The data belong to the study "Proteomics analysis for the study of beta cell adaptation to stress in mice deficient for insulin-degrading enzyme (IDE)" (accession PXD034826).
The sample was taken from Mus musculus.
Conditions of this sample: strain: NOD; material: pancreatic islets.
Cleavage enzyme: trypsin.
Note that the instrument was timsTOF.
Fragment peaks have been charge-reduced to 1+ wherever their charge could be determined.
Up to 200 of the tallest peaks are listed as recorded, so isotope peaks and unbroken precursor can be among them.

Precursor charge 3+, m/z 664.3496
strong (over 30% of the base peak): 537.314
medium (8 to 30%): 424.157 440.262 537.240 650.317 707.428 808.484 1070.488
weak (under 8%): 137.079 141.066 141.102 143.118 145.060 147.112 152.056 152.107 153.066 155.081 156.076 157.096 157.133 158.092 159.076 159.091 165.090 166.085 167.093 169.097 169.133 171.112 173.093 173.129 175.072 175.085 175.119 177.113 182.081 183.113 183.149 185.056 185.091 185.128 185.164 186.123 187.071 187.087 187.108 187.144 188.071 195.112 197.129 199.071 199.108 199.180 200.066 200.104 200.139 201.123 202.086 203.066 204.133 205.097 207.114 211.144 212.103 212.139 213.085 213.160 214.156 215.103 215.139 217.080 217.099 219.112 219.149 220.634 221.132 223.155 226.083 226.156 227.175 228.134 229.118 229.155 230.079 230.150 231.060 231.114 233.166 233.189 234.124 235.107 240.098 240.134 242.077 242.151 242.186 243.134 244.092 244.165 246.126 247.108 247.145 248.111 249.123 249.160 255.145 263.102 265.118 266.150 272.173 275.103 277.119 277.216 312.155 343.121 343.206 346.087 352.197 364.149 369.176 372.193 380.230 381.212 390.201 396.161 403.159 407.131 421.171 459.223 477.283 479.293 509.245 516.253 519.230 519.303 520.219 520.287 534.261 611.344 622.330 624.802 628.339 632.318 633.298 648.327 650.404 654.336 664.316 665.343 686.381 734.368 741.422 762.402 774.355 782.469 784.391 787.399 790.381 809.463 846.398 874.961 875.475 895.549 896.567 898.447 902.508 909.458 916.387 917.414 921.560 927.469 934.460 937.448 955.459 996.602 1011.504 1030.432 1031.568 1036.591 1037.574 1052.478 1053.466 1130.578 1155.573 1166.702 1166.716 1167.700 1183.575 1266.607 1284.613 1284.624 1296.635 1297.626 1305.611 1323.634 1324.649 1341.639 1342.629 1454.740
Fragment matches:
ion	m/z
y1	175.119
y2	272.173
y3	343.206
y4	440.262
y4(2+)	220.634
y5	537.314
y6	650.404
y7	707.428
y9	921.560
b3	424.157
b4	537.240
b5	650.317
b8	955.459
b9	1070.488
b10	1183.575
b11	1284.624
b12	1341.639
b13	1454.740
y1-17	158.092
y2-17	255.145
y5-17	520.287
b3-17	407.131
b4-18	519.230
b4-17	520.219
b5-18	632.318
b5-17	633.298
b7-18	790.381
b8-18	937.448
b9-18	1052.478
b9-17	1053.466
b11-18	1266.607
b12-18	1323.634
a1	145.060
a3	396.161
a4	509.245
a5	622.330
a8	927.469
a10	1155.573
internal GT-18	141.066
internal PA-28	141.102
internal LG-28	143.118
internal GT	159.076
internal PA	169.097
internal LG	171.112
internal IP-28	183.149
internal LT-28	187.144
internal PP	195.112
internal LT-18	197.129
internal LL-28	199.180
internal DL-28	201.123
internal IP	211.144
internal LT	215.139
internal LL	227.175
internal DL	229.118
internal TF-18	231.114
internal FD-28	235.107
internal TF	249.123
internal FD	263.102
internal PPA	266.150
internal TFD	364.149
internal GTFD	421.171
Call: (cam)-DNHLLGTFDLTGIPPAPR
Certainty: tentative
Other contenders: DNH(cam)LLGTFDLTGIPPAPR (speculative); D(cam)NHLLGTFDLTGIPPAPR (speculative)
The fragments leave the site open.
Precursor neutral mass: 1990.027 Da